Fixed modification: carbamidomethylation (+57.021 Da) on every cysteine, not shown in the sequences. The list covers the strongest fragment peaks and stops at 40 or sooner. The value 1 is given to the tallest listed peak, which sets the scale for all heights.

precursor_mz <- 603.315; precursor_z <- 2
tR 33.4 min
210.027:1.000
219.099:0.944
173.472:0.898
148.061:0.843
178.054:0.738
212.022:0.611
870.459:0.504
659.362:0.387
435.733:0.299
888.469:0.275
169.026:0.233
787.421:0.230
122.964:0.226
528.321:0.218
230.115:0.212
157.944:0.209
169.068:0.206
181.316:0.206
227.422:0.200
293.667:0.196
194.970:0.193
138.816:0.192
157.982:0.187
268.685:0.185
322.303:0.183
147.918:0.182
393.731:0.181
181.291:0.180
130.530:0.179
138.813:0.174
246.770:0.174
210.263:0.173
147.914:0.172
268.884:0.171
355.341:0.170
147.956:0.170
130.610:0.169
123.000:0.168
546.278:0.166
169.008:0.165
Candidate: MPLFGIQTVAE
Chance of being right: 0.99
Formula: C55H88N12O16S
Matched intensity: 29%
Bond coverage: 6 of 10
Termini: one end was not made by the enzyme
Residues whose order the peaks leave open: M1-G5
Peak assignments: [(148.06, "y1"), (219.10, "y2"), (546.28, "b5"), (659.36, "b6"), (787.42, "b7"), (888.47, "b8"), (870.46, "b8-H2O"), (528.32, "internal PLFGI")]

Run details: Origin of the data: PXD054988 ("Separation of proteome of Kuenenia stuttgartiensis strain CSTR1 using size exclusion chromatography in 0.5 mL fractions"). Sampled organism(s): Candidatus Kuenenia stuttgartensis. Sample details: run type: fraction series; strain: CSTR1; material: cell extract; extract: size exclusion fraction F4 (0.5 mL); fraction: F4. Proteins were proteolysed with trypsin. Data were collected with HCD fragmentation on Orbitrap Fusion.